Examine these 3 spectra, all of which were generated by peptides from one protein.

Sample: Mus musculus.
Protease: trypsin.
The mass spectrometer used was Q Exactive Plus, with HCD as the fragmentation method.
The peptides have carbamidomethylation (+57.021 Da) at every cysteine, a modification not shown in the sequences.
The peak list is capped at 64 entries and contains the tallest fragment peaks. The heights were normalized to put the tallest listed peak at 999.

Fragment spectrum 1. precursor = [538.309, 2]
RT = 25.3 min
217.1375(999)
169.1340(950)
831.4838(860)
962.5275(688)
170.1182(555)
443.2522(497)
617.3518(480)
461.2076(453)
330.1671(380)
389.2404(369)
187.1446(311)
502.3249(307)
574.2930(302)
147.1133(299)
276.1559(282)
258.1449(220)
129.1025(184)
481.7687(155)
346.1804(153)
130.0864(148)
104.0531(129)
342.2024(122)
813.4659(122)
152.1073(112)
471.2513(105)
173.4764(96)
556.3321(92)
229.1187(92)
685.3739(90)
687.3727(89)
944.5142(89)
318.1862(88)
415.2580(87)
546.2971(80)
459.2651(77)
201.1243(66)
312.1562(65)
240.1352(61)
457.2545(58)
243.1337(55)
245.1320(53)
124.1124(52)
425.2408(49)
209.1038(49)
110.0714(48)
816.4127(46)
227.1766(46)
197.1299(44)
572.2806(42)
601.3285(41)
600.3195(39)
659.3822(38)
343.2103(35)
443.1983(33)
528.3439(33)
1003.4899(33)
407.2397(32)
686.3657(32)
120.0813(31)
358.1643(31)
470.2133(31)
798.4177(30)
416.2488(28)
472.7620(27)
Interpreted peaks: 147.1133 is y(1) +K | 276.1559 is y(2) +E | 389.2404 is y(3) +L | 502.3249 is y(4) +I | 617.3518 is y(5) +D | 831.4838 is y(6) +K[hydroxyisobutyryl] | 416.2488 is y(6)^2+ | 962.5275 is y(7) +M | 481.7687 is y(7)^2+ | 245.1320 is b(2) +IM | 459.2651 is b(3) +K[hydroxyisobutyryl] | 574.2930 is b(4) +D | 687.3727 is b(5) +I | 129.1025 is y(1)-H2O | 130.0864 is y(1)-NH3 | 258.1449 is y(2)-H2O | 600.3195 is y(5)-NH3 | 813.4659 is y(6)-H2O | 407.2397 is y(6)-H2O^2+ | 944.5142 is y(7)-H2O | 472.7620 is y(7)-H2O^2+ | 217.1375 is a(2) | 546.2971 is a(4) | 659.3822 is a(5) | 201.1243 is internal DI-CO | 227.1766 is internal IL | 229.1187 is internal DI | 243.1337 is internal LE | 318.1862 is internal MK[hydroxyisobutyryl]-CO | 330.1671 is internal K[hydroxyisobutyryl]D | 342.2024 is internal DIL | 346.1804 is internal MK[hydroxyisobutyryl] | 443.2522 is internal K[hydroxyisobutyryl]DI | 461.2076 is internal MK[hydroxyisobutyryl]D | 556.3321 is internal K[hydroxyisobutyryl]DIL | 104.0531 is imm(M)
Rank 1: IMK[hydroxyisobutyryl]DILEK, 90%

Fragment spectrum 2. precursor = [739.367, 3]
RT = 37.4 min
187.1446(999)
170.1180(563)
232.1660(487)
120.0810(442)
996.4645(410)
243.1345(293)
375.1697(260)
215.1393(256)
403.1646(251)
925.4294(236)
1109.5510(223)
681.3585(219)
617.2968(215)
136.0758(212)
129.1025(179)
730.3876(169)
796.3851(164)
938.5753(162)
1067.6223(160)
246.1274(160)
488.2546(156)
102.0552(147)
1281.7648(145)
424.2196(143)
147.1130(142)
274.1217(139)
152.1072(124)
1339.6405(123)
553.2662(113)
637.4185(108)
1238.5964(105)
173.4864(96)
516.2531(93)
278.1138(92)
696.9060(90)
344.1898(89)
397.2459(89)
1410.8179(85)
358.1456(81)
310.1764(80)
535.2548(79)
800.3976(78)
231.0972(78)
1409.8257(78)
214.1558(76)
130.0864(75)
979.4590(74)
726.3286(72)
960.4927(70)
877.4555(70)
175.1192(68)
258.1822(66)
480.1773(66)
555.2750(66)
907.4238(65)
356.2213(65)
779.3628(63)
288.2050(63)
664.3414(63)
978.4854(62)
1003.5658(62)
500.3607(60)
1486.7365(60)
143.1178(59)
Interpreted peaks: 147.1130 is y(1) +K | 310.1764 is y(2) +Y | 424.2196 is y(3) +N | 553.2662 is y(4) +E | 681.3585 is y(5) +K | 796.3851 is y(6) +D | 925.4294 is y(7) +E | 996.4645 is y(8) +A | 1109.5510 is y(9) +L | 555.2750 is y(9)^2+ | 1238.5964 is y(10) +E | 1339.6405 is y(11) +T | 800.3976 is y(13)^2+ +LF | 375.1697 is b(2) +K[hydroxyisobutyryl]C | 488.2546 is b(3) +L | 617.2968 is b(4) +E | 730.3876 is b(5) +L | 877.4555 is b(6) +F | 129.1025 is y(1)-H2O | 130.0864 is y(1)-NH3 | 535.2548 is y(4)-H2O | 779.3628 is y(6)-NH3 | 907.4238 is y(7)-H2O | 358.1456 is b(2)-NH3 | 960.4927 is b(7)-H2O | 187.1446 is a(1) | 215.1393 is internal LE-CO | 231.0972 is internal TE | 243.1345 is internal LE | 246.1274 is internal CL-CO | 274.1217 is internal CL | 278.1138 is internal NY | 356.2213 is internal LEL | 403.1646 is internal CLE | 516.2531 is internal CLEL | 102.0552 is imm(E) | 120.0810 is imm(F) | 136.0758 is imm(Y)
Rank 1: K[hydroxyisobutyryl]CLELFTELAEDKENYK, 90%

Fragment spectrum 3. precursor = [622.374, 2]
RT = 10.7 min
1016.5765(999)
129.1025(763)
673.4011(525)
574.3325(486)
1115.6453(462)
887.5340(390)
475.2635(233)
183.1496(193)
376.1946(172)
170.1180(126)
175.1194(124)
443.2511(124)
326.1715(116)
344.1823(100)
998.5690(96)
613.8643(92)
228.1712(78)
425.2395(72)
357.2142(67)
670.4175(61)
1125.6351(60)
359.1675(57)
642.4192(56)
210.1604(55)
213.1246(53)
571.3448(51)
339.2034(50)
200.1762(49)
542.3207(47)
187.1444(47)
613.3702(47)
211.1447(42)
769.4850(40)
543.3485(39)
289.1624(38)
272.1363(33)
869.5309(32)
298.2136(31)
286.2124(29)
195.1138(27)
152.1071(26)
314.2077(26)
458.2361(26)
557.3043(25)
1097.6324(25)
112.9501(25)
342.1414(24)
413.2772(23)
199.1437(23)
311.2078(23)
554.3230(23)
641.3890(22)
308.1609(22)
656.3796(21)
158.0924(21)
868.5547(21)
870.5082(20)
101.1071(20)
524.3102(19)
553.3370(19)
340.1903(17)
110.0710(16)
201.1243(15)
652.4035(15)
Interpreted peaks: 175.1194 is y(1) +R | 289.1624 is y(2) +N | 376.1946 is y(3) +S | 475.2635 is y(4) +V | 574.3325 is y(5) +V | 673.4011 is y(6) +V | 887.5340 is y(7) +K[hydroxyisobutyryl] | 1016.5765 is y(8) +E | 1115.6453 is y(9) +V | 228.1712 is b(2) +KV | 357.2142 is b(3) +E | 571.3448 is b(4) +K[hydroxyisobutyryl] | 670.4175 is b(5) +V | 769.4850 is b(6) +V | 868.5547 is b(7) +V | 158.0924 is y(1)-NH3 | 272.1363 is y(2)-NH3 | 359.1675 is y(3)-NH3 | 458.2361 is y(4)-NH3 | 557.3043 is y(5)-NH3 | 656.3796 is y(6)-NH3 | 869.5309 is y(7)-H2O | 870.5082 is y(7)-NH3 | 998.5690 is y(8)-H2O | 1097.6324 is y(9)-H2O | 210.1604 is b(2)-H2O | 211.1447 is b(2)-NH3 | 339.2034 is b(3)-H2O | 340.1903 is b(3)-NH3 | 553.3370 is b(4)-H2O | 554.3230 is b(4)-NH3 | 652.4035 is b(5)-H2O | 101.1071 is a(1) | 200.1762 is a(2) | 543.3485 is a(4) | 642.4192 is a(5) | 613.3702 is precursor-H2O^2+ | 613.8643 is precursor-NH3^2+ | 199.1437 is internal VV | 286.2124 is internal K[hydroxyisobutyryl]V-CO | 298.2136 is internal VVV | 314.2077 is internal K[hydroxyisobutyryl]V | 326.1715 is internal EK[hydroxyisobutyryl]-H2O | 344.1823 is internal EK[hydroxyisobutyryl] | 413.2772 is internal K[hydroxyisobutyryl]VV | 425.2395 is internal VEK[hydroxyisobutyryl]-H2O | 443.2511 is internal VEK[hydroxyisobutyryl] | 542.3207 is internal VEK[hydroxyisobutyryl]V
Rank 1: KVEK[hydroxyisobutyryl]VVVSNR, 90%

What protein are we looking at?
Heat shock protein HSP 90-alpha (Hsp90aa1, P07901).

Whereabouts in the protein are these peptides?
KCLELFTELAEDKENYK (420-436), IMKDILEK (575-582), KVEKVVVSNR (583-592).

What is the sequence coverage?
Residues covered: 35; residues in the protein: 733; coverage: 5%.